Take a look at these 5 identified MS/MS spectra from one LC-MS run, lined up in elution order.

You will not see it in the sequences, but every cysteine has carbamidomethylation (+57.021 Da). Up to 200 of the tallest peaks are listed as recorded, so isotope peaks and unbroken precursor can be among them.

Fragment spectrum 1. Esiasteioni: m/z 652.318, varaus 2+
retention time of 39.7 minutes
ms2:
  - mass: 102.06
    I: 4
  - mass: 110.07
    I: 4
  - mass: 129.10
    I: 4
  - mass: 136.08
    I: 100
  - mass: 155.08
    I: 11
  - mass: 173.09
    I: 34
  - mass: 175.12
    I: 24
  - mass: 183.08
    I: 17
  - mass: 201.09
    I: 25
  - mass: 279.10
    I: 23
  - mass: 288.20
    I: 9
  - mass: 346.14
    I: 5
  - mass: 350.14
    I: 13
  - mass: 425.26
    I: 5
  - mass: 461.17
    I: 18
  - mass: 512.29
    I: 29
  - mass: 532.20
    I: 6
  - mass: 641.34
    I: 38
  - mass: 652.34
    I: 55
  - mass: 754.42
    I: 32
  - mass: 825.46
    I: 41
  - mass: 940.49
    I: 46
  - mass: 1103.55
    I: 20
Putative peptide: EAYDALESHLR
Match confidence: 99%
Monoisotopic mass: 1302.6204 Da
Bonds covered: 9 of 10
Annotation: y1 175.12 | y2 288.20 | y3 425.26 | y4 512.29 | y5 641.34 | y6 754.42 | y7 825.46 | y8 940.49 | y9 1103.55 | b2 201.09 | b2-H2O 183.08 | b3-H2O 346.14 | b4-H2O 461.17 | b5-H2O 532.20 | a1 102.06 | a2 173.09 | int YD 279.10 | int AYD 350.14 | imm(H) 110.07 | imm(Y) 136.08

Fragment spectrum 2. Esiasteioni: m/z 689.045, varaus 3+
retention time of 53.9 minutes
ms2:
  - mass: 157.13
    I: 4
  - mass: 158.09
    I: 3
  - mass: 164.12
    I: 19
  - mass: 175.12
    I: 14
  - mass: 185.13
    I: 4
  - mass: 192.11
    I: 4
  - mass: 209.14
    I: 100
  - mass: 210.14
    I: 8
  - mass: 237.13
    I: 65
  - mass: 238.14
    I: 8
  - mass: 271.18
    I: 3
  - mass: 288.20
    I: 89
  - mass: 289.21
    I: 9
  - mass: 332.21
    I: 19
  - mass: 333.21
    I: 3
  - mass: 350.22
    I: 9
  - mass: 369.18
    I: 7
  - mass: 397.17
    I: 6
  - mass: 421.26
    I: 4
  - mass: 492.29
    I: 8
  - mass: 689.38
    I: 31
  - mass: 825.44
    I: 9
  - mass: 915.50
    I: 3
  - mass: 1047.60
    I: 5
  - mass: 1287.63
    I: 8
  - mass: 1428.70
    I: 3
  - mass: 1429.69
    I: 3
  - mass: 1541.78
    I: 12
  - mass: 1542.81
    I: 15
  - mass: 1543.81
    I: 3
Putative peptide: HVLAAPEGSRPTYILGDLR
Match confidence: 90%
Monoisotopic mass: 2064.1116 Da
Bonds covered: 6 of 18
Annotation: y1 175.12 | y2 288.20 | b2 237.13 | b3 350.22 | b4 421.26 | b5 492.29 | y1-NH3 158.09 | y2-NH3 271.18 | b3-H2O 332.21 | a2 209.14 | int LA-CO 157.13 | int LA 185.13 | int AAPE 369.18 | a2 M+1 210.14 | b2 M+1 238.14 | y2 M+1 289.21 | b3-H2O M+1 333.21

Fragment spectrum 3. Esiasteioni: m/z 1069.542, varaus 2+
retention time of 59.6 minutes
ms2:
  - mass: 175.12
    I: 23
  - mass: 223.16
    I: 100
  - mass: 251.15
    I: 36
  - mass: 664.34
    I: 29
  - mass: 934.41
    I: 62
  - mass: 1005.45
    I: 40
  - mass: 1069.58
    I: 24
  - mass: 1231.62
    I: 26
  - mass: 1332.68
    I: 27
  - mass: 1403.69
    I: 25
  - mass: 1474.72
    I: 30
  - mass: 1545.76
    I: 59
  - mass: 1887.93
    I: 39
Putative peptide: HIDQVAAATLLASSPTEEER
Match confidence: 90%
Monoisotopic mass: 2137.0651 Da
Bonds covered: 9 of 19
Annotation: y1 175.12 | y8 934.41 | y9 1005.45 | y11 1231.62 | y12 1332.68 | y13 1403.69 | y14 1474.72 | y15 1545.76 | y18 1887.93 | b2 251.15 | b6 664.34 | a2 223.16

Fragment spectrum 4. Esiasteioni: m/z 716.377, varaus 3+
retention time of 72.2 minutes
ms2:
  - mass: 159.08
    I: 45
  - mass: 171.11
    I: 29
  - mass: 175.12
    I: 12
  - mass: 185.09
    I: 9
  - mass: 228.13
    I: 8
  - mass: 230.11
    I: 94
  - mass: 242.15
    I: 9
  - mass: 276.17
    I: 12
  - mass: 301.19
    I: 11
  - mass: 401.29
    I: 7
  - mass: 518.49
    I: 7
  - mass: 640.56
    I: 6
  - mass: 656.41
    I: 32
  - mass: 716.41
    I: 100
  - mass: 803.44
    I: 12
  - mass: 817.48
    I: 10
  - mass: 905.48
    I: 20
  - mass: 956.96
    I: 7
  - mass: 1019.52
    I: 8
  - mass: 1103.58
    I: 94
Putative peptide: IGGLTIGAGTDTASEM(ox)GPLITR
Match confidence: 90%
Monoisotopic mass: 2146.0940 Da
Bonds covered: 7 of 21
Annotation: y1 175.12 | y2 276.17 | y6 656.41 | y7 803.44 | y9 1019.52 | b2 171.11 | b3 228.13 | int IGA 242.15
Probably mixed in: SAAVPTPYEDLLR [z=2] - b2 159.08 | b3 230.11 | y3 401.29 | y7 905.48 | y9 1103.58

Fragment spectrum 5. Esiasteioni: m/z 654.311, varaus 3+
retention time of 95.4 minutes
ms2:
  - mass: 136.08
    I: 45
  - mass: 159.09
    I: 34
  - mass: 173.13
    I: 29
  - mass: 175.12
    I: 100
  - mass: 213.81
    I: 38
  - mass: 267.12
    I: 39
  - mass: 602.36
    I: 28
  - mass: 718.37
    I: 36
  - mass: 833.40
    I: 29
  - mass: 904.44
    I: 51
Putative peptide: MYQFWLSTADSDVIER
Match confidence: 90%
Monoisotopic mass: 1959.9037 Da
Bonds covered: 4 of 15
Annotation: y1 175.12 | y6 718.37 | y7 833.40 | y8 904.44 | a2 267.12 | imm(Y) 136.08 | imm(W) 159.09

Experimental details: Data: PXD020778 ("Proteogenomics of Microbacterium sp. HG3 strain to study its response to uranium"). The sample analysed here came from Microbacterium sp. enzyme=trypsin. Recorded on Q Exactive HF.